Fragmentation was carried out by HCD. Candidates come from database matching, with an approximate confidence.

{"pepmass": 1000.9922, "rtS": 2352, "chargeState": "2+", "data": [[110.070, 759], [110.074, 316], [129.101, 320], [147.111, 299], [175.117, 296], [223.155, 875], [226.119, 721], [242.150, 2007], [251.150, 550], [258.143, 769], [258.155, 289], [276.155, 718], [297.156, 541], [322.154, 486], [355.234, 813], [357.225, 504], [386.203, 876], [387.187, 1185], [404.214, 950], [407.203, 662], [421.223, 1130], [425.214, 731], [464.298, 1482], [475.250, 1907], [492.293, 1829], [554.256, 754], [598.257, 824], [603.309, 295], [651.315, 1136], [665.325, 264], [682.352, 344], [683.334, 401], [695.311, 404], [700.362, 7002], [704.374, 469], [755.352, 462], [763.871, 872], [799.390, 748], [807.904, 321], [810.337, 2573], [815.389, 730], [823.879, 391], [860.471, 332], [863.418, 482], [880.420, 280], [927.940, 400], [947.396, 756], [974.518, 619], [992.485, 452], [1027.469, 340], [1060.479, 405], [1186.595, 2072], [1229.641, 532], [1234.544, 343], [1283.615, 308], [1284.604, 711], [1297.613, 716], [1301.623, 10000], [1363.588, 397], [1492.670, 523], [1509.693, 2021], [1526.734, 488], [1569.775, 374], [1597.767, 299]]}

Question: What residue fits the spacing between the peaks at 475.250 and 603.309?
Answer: Spacing 128.059 -> glutamine (Q), residue mass 128.059.

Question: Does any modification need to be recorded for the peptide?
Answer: No, none.

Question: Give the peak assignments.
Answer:
y1+	147.11
y2+	276.16
y3+	404.21
y4+	475.25
y5+	603.31
y6+	700.36
y7+	815.39
y9+	1027.47
y11+	1297.61
y13+	1509.69
y13++	755.35
y14++	823.88
y15++	880.42
b2+	242.15
b3+	355.23
b4+	492.29
b6+	704.37
b7+	860.47
b8+	974.52
b10+	1186.60
b11+	1301.62
b11++	651.32
b13+	1526.73
b13++	763.87
b14+	1597.77
b14++	799.39
b15++	863.42
b16++	927.94
y1-H2O+	129.10
y2-H2O+	258.14
y3-H2O+	386.20
y3-NH3+	387.19
y6-H2O+	682.35
y6-NH3+	683.33
y13-NH3+	1492.67
b11-H2O+	1283.62
b11-NH3+	1284.60
a4+	464.30
a14+	1569.78
p-NH3++	992.49
int(LH-CO)	223.16
int(PQ)	226.12
int(LH)	251.15
int(PQA)	297.16
int(PQAQ)	425.21
int(PQAQE)	554.26
int(PDRNPD)	695.31
imm(H)	110.07

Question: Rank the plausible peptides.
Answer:
1) LQLHPDRNPDDPQAQEK (99%)

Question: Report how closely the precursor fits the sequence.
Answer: By calculation the m/z is 1000.9929, which means an error of -0.7 ppm.

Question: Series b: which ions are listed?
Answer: b2, b3, b4, b6, b7, b8, b10, b11, b13, b14, b15 and b16.

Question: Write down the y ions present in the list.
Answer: y1, y2, y3, y4, y5, y6, y7, y9, y11, y13, y14 and y15.